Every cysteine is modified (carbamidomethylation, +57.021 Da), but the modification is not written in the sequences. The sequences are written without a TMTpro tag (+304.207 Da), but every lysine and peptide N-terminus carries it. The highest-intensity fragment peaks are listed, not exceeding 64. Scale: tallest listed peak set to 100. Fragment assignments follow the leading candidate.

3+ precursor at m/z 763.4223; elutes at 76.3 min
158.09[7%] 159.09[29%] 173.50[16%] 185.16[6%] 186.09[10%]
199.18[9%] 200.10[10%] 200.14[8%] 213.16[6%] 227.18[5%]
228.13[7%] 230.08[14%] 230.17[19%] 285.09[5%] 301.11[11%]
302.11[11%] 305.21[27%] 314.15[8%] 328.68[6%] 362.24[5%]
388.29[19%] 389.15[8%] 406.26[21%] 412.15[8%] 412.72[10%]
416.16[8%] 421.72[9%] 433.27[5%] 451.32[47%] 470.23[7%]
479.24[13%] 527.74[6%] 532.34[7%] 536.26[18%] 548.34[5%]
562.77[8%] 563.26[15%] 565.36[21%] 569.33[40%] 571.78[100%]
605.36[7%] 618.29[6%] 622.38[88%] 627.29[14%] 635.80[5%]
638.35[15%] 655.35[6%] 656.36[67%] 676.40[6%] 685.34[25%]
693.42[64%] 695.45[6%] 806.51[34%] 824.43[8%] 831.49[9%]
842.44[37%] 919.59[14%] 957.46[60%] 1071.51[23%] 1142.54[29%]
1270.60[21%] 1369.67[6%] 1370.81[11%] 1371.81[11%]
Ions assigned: {"y1+": 451.32, "y2+": 565.36, "y3+": 622.38, "y4+": 693.42, "y5+": 806.51, "y6+": 919.59, "b1+": 406.26, "b2+": 569.33, "b3+": 656.36, "b4+": 842.44, "b5+": 957.46, "b6+": 1071.51, "b7+": 1142.54, "b8+": 1270.60, "b9+": 1369.67, "y2-NH3+": 548.34, "y3-NH3+": 605.36, "y4-NH3+": 676.40, "b3-H2O+": 638.35, "b4-H2O+": 824.43, "int NA-CO": 158.09, "int VI-CO": 185.16, "int NA": 186.09, "int IL-CO": 199.18, "int AQ": 200.10, "int QV-CO": 200.14, "int VI": 213.16, "int IL": 227.18, "int QV": 228.13, "int DN": 230.08, "int DNA": 301.11, "int WD": 302.11, "int NAQ": 314.15, "int SWD": 389.15, "int WDN": 416.16, "Imm-W": 159.09, "cleaved tag": 305.21}
Peptide: TYSWDNAQVILAGNK
How sure: firm, 99%
Next best: -
Monoisotopic mass: 2287.2458 Da | Mass error: -0.3 ppm | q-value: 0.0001 | Precursor neutral mass: 2287.245 Da

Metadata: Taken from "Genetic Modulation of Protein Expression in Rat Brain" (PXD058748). The sample was prepared from Rattus norvegicus. Experimental condition: material: whole brain. The proteins had been digested by trypsin. These are HCD spectra acquired on Orbitrap Fusion.